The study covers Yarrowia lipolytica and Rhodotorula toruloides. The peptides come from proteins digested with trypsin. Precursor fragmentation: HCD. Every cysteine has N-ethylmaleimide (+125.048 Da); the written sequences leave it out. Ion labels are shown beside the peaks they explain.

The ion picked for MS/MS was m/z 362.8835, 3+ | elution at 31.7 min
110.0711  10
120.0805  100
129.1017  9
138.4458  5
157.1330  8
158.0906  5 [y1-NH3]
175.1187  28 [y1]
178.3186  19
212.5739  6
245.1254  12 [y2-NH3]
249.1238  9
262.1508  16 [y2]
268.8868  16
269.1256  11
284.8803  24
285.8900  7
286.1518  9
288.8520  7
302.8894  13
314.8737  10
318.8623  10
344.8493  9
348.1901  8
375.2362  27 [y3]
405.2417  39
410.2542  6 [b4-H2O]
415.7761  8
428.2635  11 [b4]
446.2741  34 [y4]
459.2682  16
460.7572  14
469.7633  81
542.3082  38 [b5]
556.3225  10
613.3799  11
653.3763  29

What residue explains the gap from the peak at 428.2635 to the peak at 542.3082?
gap=114.0447; residue=asparagine (N); residue mass=114.0429

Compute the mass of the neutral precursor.
1085.629 Da, calculated as (m/z − 1.00728) × 3.

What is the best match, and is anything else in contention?
RGLTNVAISR
Confidence: firm, 99%